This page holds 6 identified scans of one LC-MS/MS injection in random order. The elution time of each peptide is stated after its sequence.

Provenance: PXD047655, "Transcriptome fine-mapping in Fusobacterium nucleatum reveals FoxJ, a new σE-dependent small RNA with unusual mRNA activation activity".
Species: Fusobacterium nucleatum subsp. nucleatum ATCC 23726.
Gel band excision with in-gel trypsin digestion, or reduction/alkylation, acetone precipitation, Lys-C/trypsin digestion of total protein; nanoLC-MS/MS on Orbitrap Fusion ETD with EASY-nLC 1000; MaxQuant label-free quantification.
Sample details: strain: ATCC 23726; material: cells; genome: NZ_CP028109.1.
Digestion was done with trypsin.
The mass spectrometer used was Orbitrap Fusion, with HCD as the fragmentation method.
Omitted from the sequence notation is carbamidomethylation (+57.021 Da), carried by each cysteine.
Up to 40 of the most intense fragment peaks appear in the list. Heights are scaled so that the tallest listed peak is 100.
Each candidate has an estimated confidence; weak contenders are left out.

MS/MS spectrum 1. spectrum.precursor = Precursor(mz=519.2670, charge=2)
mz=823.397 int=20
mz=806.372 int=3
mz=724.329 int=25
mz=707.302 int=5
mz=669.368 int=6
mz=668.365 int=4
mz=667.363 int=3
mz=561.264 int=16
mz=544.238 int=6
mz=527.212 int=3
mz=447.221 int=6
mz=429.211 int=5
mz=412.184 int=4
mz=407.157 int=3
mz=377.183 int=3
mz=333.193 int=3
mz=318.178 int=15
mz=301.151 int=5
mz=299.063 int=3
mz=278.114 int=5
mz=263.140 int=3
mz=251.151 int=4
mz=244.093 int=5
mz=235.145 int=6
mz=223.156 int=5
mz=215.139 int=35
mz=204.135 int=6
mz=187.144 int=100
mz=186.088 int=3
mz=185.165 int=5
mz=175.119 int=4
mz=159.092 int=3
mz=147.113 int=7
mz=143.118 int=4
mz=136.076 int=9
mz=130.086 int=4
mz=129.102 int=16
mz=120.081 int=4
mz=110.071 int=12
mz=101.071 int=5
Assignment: TLVYNENGK [0.99]
Peak assignments:
mz=823.397 int=20 (y7)
mz=806.372 int=3 (y7-NH3)
mz=724.329 int=25 (y6)
mz=707.302 int=5 (y6-NH3)
mz=669.368 int=6 (?)
mz=668.365 int=4 (?)
mz=667.363 int=3 (?)
mz=561.264 int=16 (y5)
mz=544.238 int=6 (y5-NH3)
mz=527.212 int=3 (?)
mz=447.221 int=6 (y4)
mz=429.211 int=5 (y4-H2O)
mz=412.184 int=4 (?)
mz=407.157 int=3 (int. YNE)
mz=377.183 int=3 (int. VYN)
mz=333.193 int=3 (?)
mz=318.178 int=15 (y3)
mz=301.151 int=5 (y3-NH3)
mz=299.063 int=3 (?)
mz=278.114 int=5 (int. YN)
mz=263.140 int=3 (int. VY)
mz=251.151 int=4 (?)
mz=244.093 int=5 (int. NE)
mz=235.145 int=6 (int. VY-CO)
mz=223.156 int=5 (?)
mz=215.139 int=35 (b2)
mz=204.135 int=6 (y2)
mz=187.144 int=100 (a2)
mz=186.088 int=3 (?)
mz=185.165 int=5 (?)
mz=175.119 int=4 (?)
mz=159.092 int=3 (?)
mz=147.113 int=7 (y1)
mz=143.118 int=4 (?)
mz=136.076 int=9 (immonium Y)
mz=130.086 int=4 (y1-NH3)
mz=129.102 int=16 (y1-H2O)
mz=120.081 int=4 (?)
mz=110.071 int=12 (?)
mz=101.071 int=5 (?)
tR = 40.4 min

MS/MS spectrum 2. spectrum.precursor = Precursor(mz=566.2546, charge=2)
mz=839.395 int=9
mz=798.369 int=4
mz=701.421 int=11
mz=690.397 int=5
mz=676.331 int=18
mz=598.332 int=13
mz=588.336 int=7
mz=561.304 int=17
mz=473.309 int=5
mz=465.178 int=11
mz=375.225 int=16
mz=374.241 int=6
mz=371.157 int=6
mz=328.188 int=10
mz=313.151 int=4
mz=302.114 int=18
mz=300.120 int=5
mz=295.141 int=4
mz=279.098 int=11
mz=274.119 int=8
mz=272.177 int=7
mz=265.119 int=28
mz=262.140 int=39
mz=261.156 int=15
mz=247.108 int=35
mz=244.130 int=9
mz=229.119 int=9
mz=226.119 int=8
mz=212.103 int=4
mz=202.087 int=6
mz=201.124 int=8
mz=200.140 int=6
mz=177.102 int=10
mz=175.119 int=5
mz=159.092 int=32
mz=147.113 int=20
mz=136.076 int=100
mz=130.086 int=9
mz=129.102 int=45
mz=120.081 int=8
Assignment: EYYDWIDK [0.99]
Peak assignments:
mz=839.395 int=9 (y6)
mz=798.369 int=4 (?)
mz=701.421 int=11 (?)
mz=690.397 int=5 (?)
mz=676.331 int=18 (y5)
mz=598.332 int=13 (?)
mz=588.336 int=7 (?)
mz=561.304 int=17 (y4)
mz=473.309 int=5 (?)
mz=465.178 int=11 (int. YDW)
mz=375.225 int=16 (y3)
mz=374.241 int=6 (?)
mz=371.157 int=6 (?)
mz=328.188 int=10 (?)
mz=313.151 int=4 (?)
mz=302.114 int=18 (int. DW)
mz=300.120 int=5 (?)
mz=295.141 int=4 (?)
mz=279.098 int=11 (int. YD)
mz=274.119 int=8 (int. DW-CO)
mz=272.177 int=7 (?)
mz=265.119 int=28 (a2)
mz=262.140 int=39 (y2)
mz=261.156 int=15 (?)
mz=247.108 int=35 (?)
mz=244.130 int=9 (y2-H2O)
mz=229.119 int=9 (int. ID)
mz=226.119 int=8 (?)
mz=212.103 int=4 (?)
mz=202.087 int=6 (?)
mz=201.124 int=8 (int. ID-CO)
mz=200.140 int=6 (?)
mz=177.102 int=10 (?)
mz=175.119 int=5 (?)
mz=159.092 int=32 (immonium W)
mz=147.113 int=20 (y1)
mz=136.076 int=100 (immonium Y)
mz=130.086 int=9 (y1-NH3)
mz=129.102 int=45 (y1-H2O)
mz=120.081 int=8 (?)
tR = 79.6 min

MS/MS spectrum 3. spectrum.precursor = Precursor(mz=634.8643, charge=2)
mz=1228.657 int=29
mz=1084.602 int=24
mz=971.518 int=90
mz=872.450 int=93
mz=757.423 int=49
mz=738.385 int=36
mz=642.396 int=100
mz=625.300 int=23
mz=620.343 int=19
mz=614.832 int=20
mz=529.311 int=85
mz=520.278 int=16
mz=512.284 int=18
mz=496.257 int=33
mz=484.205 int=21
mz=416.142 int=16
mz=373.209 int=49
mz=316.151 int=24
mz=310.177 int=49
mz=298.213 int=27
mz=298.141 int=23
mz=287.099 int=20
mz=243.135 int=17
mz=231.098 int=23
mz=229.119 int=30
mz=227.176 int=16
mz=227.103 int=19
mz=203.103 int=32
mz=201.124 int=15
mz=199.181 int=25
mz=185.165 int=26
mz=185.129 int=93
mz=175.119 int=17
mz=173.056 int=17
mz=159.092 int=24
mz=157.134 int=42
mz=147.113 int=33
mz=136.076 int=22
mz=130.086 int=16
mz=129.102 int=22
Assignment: IAIVDDLPGVTR [0.99]
Peak assignments:
mz=1228.657 int=29 (?)
mz=1084.602 int=24 (y10)
mz=971.518 int=90 (y9)
mz=872.450 int=93 (y8)
mz=757.423 int=49 (y7)
mz=738.385 int=36 (?)
mz=642.396 int=100 (y6)
mz=625.300 int=23 (?)
mz=620.343 int=19 (?)
mz=614.832 int=20 (?)
mz=529.311 int=85 (y5)
mz=520.278 int=16 (?)
mz=512.284 int=18 (y5-NH3)
mz=496.257 int=33 (?)
mz=484.205 int=21 (?)
mz=416.142 int=16 (?)
mz=373.209 int=49 (?)
mz=316.151 int=24 (?)
mz=310.177 int=49 (?)
mz=298.213 int=27 (b3)
mz=298.141 int=23 (?)
mz=287.099 int=20 (?)
mz=243.135 int=17 (?)
mz=231.098 int=23 (?)
mz=229.119 int=30 (int. DL)
mz=227.176 int=16 (?)
mz=227.103 int=19 (?)
mz=203.103 int=32 (?)
mz=201.124 int=15 (int. VT)
mz=199.181 int=25 (?)
mz=185.165 int=26 (?)
mz=185.129 int=93 (b2)
mz=175.119 int=17 (y1)
mz=173.056 int=17 (?)
mz=159.092 int=24 (?)
mz=157.134 int=42 (a2)
mz=147.113 int=33 (?)
mz=136.076 int=22 (?)
mz=130.086 int=16 (?)
mz=129.102 int=22 (?)
Likely interfering peptide: DGNEIIEWYK (2+, m/z 633.80): y1 147.113, b2 173.056, b3 287.099, y2 310.177, b4 416.142, y3 496.257, y4 625.300, y5 738.385
tR = 90.3 min

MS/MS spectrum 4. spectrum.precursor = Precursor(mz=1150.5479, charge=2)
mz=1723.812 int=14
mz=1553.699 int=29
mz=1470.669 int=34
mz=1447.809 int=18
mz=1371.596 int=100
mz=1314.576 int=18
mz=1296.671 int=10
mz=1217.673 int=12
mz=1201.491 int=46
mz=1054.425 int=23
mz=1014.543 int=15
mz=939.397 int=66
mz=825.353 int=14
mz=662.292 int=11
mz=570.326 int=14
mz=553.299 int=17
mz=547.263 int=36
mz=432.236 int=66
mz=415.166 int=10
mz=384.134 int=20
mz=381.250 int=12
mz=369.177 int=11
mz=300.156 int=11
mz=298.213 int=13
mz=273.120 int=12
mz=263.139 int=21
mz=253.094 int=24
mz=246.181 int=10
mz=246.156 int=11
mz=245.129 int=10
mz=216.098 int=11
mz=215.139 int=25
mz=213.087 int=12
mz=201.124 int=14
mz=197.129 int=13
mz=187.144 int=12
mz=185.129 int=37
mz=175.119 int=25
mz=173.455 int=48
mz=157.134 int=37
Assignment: AIITNGLM(+15.99)VGLFDNYDDWAR [0.90]
Peak assignments:
mz=1723.812 int=14 (y15-CH4SO)
mz=1553.699 int=29 (y13-CH4SO)
mz=1470.669 int=34 (y12)
mz=1447.809 int=18 (?)
mz=1371.596 int=100 (y11)
mz=1314.576 int=18 (y10)
mz=1296.671 int=10 (?)
mz=1217.673 int=12 (?)
mz=1201.491 int=46 (y9)
mz=1054.425 int=23 (y8)
mz=1014.543 int=15 (?)
mz=939.397 int=66 (y7)
mz=825.353 int=14 (y6)
mz=662.292 int=11 (y5)
mz=570.326 int=14 (b6)
mz=553.299 int=17 (b6-NH3)
mz=547.263 int=36 (y4)
mz=432.236 int=66 (y3)
mz=415.166 int=10 (?)
mz=384.134 int=20 (?)
mz=381.250 int=12 (b4-H2O)
mz=369.177 int=11 (?)
mz=300.156 int=11 (?)
mz=298.213 int=13 (b3)
mz=273.120 int=12 (int. TNG)
mz=263.139 int=21 (?)
mz=253.094 int=24 (?)
mz=246.181 int=10 (?)
mz=246.156 int=11 (y2)
mz=245.129 int=10 (?)
mz=216.098 int=11 (int. TN)
mz=215.139 int=25 (int. IT)
mz=213.087 int=12 (?)
mz=201.124 int=14 (?)
mz=197.129 int=13 (int. IT-H2O)
mz=187.144 int=12 (int. IT-CO)
mz=185.129 int=37 (b2)
mz=175.119 int=25 (y1)
mz=173.455 int=48 (?)
mz=157.134 int=37 (a2)
tR = 119.8 min

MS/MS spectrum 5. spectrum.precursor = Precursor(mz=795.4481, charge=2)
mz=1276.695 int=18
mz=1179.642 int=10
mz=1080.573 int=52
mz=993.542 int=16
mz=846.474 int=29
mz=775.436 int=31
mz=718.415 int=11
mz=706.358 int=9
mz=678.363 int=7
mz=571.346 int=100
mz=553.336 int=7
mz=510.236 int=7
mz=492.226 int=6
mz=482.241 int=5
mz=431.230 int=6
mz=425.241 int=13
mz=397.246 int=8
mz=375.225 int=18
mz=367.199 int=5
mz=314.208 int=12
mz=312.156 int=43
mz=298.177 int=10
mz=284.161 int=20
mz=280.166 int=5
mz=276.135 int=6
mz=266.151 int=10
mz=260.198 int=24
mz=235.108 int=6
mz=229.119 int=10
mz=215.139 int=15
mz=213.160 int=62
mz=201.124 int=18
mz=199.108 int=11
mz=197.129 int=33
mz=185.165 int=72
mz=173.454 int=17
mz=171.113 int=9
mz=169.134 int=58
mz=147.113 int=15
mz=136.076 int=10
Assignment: VITPVSFAGFPVDLK [0.99]
Peak assignments:
mz=1276.695 int=18 (y12)
mz=1179.642 int=10 (y11)
mz=1080.573 int=52 (y10)
mz=993.542 int=16 (y9)
mz=846.474 int=29 (y8)
mz=775.436 int=31 (y7)
mz=718.415 int=11 (y6)
mz=706.358 int=9 (?)
mz=678.363 int=7 (?)
mz=571.346 int=100 (y5)
mz=553.336 int=7 (y5-H2O)
mz=510.236 int=7 (?)
mz=492.226 int=6 (?)
mz=482.241 int=5 (?)
mz=431.230 int=6 (int. PVSF)
mz=425.241 int=13 (int. PVDL)
mz=397.246 int=8 (?)
mz=375.225 int=18 (y3)
mz=367.199 int=5 (?)
mz=314.208 int=12 (b3)
mz=312.156 int=43 (int. PVD)
mz=298.177 int=10 (int. TPV)
mz=284.161 int=20 (int. PVS)
mz=280.166 int=5 (int. TPV-H2O)
mz=276.135 int=6 (int. FAG)
mz=266.151 int=10 (int. PVS-H2O)
mz=260.198 int=24 (y2)
mz=235.108 int=6 (int. SF)
mz=229.119 int=10 (int. DL)
mz=215.139 int=15 (int. IT)
mz=213.160 int=62 (b2)
mz=201.124 int=18 (int. DL-CO)
mz=199.108 int=11 (int. TP)
mz=197.129 int=33 (int. PV)
mz=185.165 int=72 (a2)
mz=173.454 int=17 (?)
mz=171.113 int=9 (int. TP-CO)
mz=169.134 int=58 (int. PV-CO)
mz=147.113 int=15 (y1)
mz=136.076 int=10 (?)
tR = 116.7 min

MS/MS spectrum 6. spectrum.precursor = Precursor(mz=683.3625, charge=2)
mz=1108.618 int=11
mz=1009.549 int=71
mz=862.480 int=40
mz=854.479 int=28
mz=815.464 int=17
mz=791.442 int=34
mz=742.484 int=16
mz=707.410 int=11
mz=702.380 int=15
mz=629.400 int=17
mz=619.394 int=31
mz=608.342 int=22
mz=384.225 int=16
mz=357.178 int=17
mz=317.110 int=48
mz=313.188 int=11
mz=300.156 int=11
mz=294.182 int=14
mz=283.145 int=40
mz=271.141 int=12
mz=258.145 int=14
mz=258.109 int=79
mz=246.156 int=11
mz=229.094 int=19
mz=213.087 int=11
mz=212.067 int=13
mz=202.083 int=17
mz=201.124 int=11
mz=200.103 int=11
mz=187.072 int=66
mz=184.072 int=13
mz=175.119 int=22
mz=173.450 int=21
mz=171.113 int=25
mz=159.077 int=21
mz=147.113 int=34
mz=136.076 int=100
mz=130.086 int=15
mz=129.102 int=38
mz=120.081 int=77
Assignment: DAAVFAGDFLIAR [0.99]
Peak assignments:
mz=1108.618 int=11 (y10)
mz=1009.549 int=71 (y9)
mz=862.480 int=40 (y8)
mz=854.479 int=28 (?)
mz=815.464 int=17 (?)
mz=791.442 int=34 (y7)
mz=742.484 int=16 (?)
mz=707.410 int=11 (?)
mz=702.380 int=15 (?)
mz=629.400 int=17 (?)
mz=619.394 int=31 (y5)
mz=608.342 int=22 (?)
mz=384.225 int=16 (?)
mz=357.178 int=17 (b4)
mz=317.110 int=48 (?)
mz=313.188 int=11 (?)
mz=300.156 int=11 (?)
mz=294.182 int=14 (?)
mz=283.145 int=40 (?)
mz=271.141 int=12 (?)
mz=258.145 int=14 (?)
mz=258.109 int=79 (b3)
mz=246.156 int=11 (y2)
mz=229.094 int=19 (?)
mz=213.087 int=11 (?)
mz=212.067 int=13 (?)
mz=202.083 int=17 (?)
mz=201.124 int=11 (?)
mz=200.103 int=11 (?)
mz=187.072 int=66 (b2)
mz=184.072 int=13 (?)
mz=175.119 int=22 (y1)
mz=173.450 int=21 (?)
mz=171.113 int=25 (int. AV)
mz=159.077 int=21 (a2)
mz=147.113 int=34 (?)
mz=136.076 int=100 (?)
mz=130.086 int=15 (?)
mz=129.102 int=38 (?)
mz=120.081 int=77 (immonium F)
tR = 111.1 min